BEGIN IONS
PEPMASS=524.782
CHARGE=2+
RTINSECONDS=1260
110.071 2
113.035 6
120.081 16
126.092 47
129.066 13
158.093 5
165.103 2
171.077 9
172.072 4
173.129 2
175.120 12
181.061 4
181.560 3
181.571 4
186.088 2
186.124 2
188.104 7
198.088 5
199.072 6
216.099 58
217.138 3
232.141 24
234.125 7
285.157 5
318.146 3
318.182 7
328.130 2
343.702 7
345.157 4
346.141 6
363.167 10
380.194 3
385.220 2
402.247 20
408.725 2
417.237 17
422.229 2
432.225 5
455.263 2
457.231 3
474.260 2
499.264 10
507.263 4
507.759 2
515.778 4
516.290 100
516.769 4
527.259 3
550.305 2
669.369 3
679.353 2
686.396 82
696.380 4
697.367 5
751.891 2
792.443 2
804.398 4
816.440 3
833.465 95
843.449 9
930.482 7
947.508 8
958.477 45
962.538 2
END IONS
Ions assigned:
y1 +R	175.120
y2 +G	232.141
y3 +K(+42.01)	402.247
y4 +N	516.290
y5 +K(+42.01)	686.396
y5(2+)	343.702
y6 +F	833.465
y6(2+)	417.237
y7 +N	947.508
y7(2+)	474.260
b2 +TN	216.099
b3 +F	363.167
y1-NH3	158.093
y3-NH3	385.220
y4-NH3	499.264
y5-NH3	669.369
y6-NH3	816.440
y6-NH3(2+)	408.725
y7-NH3	930.482
b2-H2O	198.088
b2-NH3	199.072
b3-H2O	345.157
b3-NH3	346.141
a2	188.104
parent-H2O(2+)	515.778
int(K(+42.01)N)	285.157
int(FK(+42.01))	318.182
int(NFK(+42.01))	432.225
int(K(+42.01)NK(+42.01))	455.263
imm(F)	120.081
imm(K(ac)-NH3)	126.092
Possible sequences: {"TNFK(+42.01)NK(+42.01)GR": "very likely, 90%"}
PTMs: acetylation on K4 and acetylation on K6
Molecular formula: C45H73N15O14
Matched intensity: 78%
Cleavages seen: 7 of 7
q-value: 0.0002
Protein: Importin subunit alpha (SRP1, Q02821)
Location: 19-26
Observed mass: 1047.549 Da
Stretches of unproven order: none

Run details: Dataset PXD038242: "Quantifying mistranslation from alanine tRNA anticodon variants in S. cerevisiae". The sample is from Saccharomyces cerevisiae. Conditions of this sample: material: cells; medium: medium lacking leucine and uracil. The sample was digested using trypsin. Mass spectrometer Orbitrap Eclipse, fragmentation HCD.